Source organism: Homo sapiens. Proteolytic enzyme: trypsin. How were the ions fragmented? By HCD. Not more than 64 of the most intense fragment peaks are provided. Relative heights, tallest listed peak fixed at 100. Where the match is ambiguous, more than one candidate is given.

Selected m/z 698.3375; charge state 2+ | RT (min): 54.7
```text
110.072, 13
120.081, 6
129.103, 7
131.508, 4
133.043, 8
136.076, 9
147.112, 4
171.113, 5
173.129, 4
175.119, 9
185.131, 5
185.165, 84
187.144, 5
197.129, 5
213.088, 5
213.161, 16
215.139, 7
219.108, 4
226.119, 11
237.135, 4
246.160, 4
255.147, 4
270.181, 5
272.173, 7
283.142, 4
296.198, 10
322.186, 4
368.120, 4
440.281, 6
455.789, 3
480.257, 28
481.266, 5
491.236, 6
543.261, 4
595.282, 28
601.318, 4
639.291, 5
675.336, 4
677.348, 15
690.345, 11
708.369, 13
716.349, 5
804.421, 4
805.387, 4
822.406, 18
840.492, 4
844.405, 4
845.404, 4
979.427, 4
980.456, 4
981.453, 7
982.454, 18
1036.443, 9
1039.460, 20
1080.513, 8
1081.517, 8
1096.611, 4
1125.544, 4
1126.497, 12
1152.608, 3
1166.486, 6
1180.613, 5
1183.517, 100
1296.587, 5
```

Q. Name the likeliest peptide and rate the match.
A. VIGSGC[+57.0215]NLDSARF (confidence 99%)

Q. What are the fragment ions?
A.
| m/z | ion |
|---|---|
| 120.081 | Imm-F |
| 133.043 | Imm-C(cam) |
| 171.113 | internal IG |
| 185.165 | a2 |
| 213.161 | b2 |
| 270.181 | b3 |
| 322.186 | y2 |
| 480.257 | y4 |
| 595.282 | y5 |
| 690.345 | y6-H2O |
| 708.369 | y6 |
| 805.387 | y7-NH3 |
| 822.406 | y7 |
| 982.454 | y8 |
| 1039.460 | y9 |
| 1126.497 | y10 |
| 1166.486 | y11-NH3 |
| 1183.517 | y11 |
| 1296.587 | y12 |

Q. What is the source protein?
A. L-lactate dehydrogenase C chain (LDHC, P07864), residues 158 to 170; it is shared, with other genes numbering 3.

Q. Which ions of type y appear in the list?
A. y2, y4, y5, y6, y7, y8, y9, y10, y11 and y12.

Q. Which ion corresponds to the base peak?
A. What appears at m/z 1183.517 is y11, namely the last 11 residues (GSGCNLDSARF), charge 1+.